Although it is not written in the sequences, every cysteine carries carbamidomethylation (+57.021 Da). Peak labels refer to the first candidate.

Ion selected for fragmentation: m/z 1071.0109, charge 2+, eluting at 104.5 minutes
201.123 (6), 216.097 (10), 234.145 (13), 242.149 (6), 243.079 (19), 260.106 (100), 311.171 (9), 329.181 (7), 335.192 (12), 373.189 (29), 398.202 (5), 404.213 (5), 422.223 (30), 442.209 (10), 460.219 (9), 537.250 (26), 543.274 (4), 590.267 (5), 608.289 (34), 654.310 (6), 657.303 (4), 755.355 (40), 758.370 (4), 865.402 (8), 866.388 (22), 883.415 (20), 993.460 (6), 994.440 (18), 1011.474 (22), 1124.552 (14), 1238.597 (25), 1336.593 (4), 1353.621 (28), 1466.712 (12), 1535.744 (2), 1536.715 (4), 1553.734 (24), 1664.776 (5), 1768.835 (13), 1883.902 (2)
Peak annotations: 234.145 -> y2 +SK; 335.192 -> y3 +T; 422.223 -> y4 +S; 537.250 -> y5 +D; 608.289 -> y6 +A; 755.355 -> y7 +F; 883.415 -> y8 +Q; 1011.474 -> y9 +Q; 1124.552 -> y10 +L; 1238.597 -> y11 +N; 1353.621 -> y12 +D; 1466.712 -> y13 +L; 1553.734 -> y14 +S; 1768.835 -> y16 +SQ; 260.106 -> b2 +MQ; 373.189 -> b3 +L; 460.219 -> b4 +S; 404.213 -> y4-H2O; 865.402 -> y8-H2O; 866.388 -> y8-NH3; 993.460 -> y9-H2O; 994.440 -> y9-NH3; 1336.593 -> y12-NH3; 1535.744 -> y14-H2O; 1536.715 -> y14-NH3; 1664.776 -> y15-NH3; 243.079 -> b2-NH3; 442.209 -> b4-H2O; 657.303 -> b6-H2O; 201.123 -> int. LS; 216.097 -> int. SQ; 242.149 -> int. QL; 311.171 -> int. QLS-H2O; 329.181 -> int. QLS
Suggested sequence: MQLSQSLDNLQQFADSTSK
Assignment confidence: 0.99
Mods: none
Elemental formula: C89H145N25O34S
Mass error: -1.6 ppm
Backbone bonds with an ion: 16 of 18
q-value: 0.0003
Observed mass: 2140.007 Da
Stretches of unproven order: M1-Q2, S18-K19

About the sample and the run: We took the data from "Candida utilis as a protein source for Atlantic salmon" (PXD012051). The analysed material came from Salmo salar. Recorded for this sample: material: blood plasma. Proteins were subjected to digestion with trypsin. The instrument used was Q Exactive.